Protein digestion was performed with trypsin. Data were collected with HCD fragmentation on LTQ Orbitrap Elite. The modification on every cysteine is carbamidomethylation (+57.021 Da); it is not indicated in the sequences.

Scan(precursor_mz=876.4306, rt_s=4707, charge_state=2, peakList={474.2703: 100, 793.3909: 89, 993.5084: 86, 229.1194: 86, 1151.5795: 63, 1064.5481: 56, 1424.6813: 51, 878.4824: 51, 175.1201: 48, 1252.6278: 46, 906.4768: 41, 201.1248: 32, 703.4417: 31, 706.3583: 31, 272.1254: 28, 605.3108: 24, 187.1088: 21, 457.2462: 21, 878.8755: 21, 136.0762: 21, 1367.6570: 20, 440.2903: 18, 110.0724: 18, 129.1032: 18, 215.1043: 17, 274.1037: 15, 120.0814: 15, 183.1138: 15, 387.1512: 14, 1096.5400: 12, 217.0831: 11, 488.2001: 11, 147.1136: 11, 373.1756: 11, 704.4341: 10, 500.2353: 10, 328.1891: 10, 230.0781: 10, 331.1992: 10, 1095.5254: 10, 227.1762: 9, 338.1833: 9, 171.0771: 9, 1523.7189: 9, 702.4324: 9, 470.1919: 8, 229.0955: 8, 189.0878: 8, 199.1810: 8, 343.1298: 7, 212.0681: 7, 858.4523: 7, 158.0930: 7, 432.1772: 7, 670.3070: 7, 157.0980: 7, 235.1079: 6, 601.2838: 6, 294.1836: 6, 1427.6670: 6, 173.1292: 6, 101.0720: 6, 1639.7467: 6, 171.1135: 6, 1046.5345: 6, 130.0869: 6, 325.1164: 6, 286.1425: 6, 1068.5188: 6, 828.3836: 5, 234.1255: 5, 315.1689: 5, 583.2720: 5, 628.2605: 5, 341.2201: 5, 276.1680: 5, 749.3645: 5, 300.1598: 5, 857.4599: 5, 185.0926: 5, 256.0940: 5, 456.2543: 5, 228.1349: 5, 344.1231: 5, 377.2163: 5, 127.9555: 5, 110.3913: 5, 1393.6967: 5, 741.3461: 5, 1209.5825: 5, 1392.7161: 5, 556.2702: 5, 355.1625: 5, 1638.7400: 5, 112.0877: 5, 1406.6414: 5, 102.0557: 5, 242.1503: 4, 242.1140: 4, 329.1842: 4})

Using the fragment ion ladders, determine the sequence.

The 2+ precursor ion, m/z 876.4306, has neutral mass 1750.847 Da.

The y series is read from the C-terminus and starts from water plus a proton (19.018):
y1 175.1201: +156.1023 = R
y2 276.1680: +101.0479 = T
y3 377.2163: +101.0483 = T
y4 474.2703: +97.0540 = P
y5 605.3108: +131.0405 = M
y6 706.3583: +101.0475 = T
y7 793.3909: +87.0326 = S
y8 906.4768: +113.0859 = L/I
y9 993.5084: +87.0316 = S
y10 1064.5481: +71.0397 = A
y11 1151.5795: +87.0314 = S
y12 1252.6278: +101.0483 = T
y13 1367.6570: +115.0292 = D
y14 1424.6813: +57.0243 = G
From the end of the y ladder to the whole peptide (MH+): 327.17 = a stretch that the mass alone does not identify

b ladder (N-terminus first), start = proton (1.007):
b2 229.1194: +228.1121 = a gap that may be D + L/I, or E + V, or M + P (this step gives no order)
b3 328.1891: +99.0697 = V
b5 500.2353: +172.0462 = a gap that may be D + G (this step gives no order)
b6 601.2838: +101.0485 = T

From these steps alone: <228.1121>VGDTSASLSTMPTTR. Mass does not tell L from I, so L stands for either.

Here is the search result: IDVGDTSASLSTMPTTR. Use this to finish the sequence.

228.1121 Da is ID, whose residues add up to 228.111.
The peptide's calculated mass is 1750.841 Da.

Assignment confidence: 99%
Assignments:
m/z 175.1201: y1
m/z 276.1680: y2
m/z 377.2163: y3
m/z 474.2703: y4
m/z 605.3108: y5
m/z 706.3583: y6
m/z 793.3909: y7
m/z 906.4768: y8
m/z 993.5084: y9
m/z 1064.5481: y10
m/z 1151.5795: y11
m/z 1252.6278: y12
m/z 1367.6570: y13
m/z 1424.6813: y14
m/z 229.1194: b2
m/z 328.1891: b3
m/z 500.2353: b5
m/z 601.2838: b6
m/z 158.0930: y1-NH3
m/z 456.2543: y4-H2O
m/z 457.2462: y4-NH3
m/z 1046.5345: y10-H2O
m/z 583.2720: b6-H2O
m/z 670.3070: b7-H2O
m/z 741.3461: b8-H2O
m/z 828.3836: b9-H2O
m/z 201.1248: a2
m/z 129.1032: internal-VG-CO
m/z 157.0980: internal-VG
m/z 171.0771: internal-TS-H2O
m/z 187.1088: internal-DV-CO
m/z 189.0878: internal-TS
m/z 215.1043: internal-DV
m/z 217.0831: internal-DT
m/z 256.0940: internal-GDT-H2O
m/z 272.1254: internal-DVG
m/z 274.1037: internal-GDT
m/z 300.1598: internal-PTT
m/z 373.1756: internal-VGDT
m/z 387.1512: internal-DVGD
m/z 112.0877: Imm-R-NH3